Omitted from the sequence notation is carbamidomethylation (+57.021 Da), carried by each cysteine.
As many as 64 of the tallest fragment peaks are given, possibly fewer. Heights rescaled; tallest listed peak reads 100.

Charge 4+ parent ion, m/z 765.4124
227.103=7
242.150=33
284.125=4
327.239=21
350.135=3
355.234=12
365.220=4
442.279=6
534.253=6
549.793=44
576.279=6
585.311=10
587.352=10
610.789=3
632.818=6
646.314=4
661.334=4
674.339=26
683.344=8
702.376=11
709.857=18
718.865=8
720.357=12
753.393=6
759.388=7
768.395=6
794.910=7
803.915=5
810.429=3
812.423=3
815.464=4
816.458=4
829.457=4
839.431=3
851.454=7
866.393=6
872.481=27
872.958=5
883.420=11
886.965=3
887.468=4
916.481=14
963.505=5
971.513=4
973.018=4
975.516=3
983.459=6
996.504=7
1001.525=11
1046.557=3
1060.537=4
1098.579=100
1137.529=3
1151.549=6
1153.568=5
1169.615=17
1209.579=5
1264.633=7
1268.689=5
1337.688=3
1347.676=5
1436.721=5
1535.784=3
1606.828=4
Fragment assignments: int. PE (227.103), b3 (242.150), int. PEG (284.125), a4 (327.239), b4 (355.234), y10++ (549.793), y11++ (585.311), y5 (587.352), y6 (702.376), b16++ (753.393), y7 (815.464), b18-H2O++ (851.454), y8 (872.481), b19-H2O++ (886.965), b19-H2O++ isotope (887.468), y9 (1001.525), y10 (1098.579), y11 (1169.615), y12 (1268.689), b14 (1337.688)
Match: AIGLPLYAAEGHGSPAITAVAPEGLDAEVLR [90%]
Modifications: none
Chemical formula: C137H220N36O43
Theoretical neutral mass: 3057.6135 Da
Precursor error: +2.3 ppm
Intensity explained: 56%
Cleavages seen: 12 of 30
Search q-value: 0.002
Observed mass: 3057.620 Da
Order not shown by the fragments: A1-G3, P5-S14, P15-A16, I17-A19, A27-R31

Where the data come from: The proteins underwent trypsin digestion. Acquisition details: instrument Q Exactive, fragmentation HCD.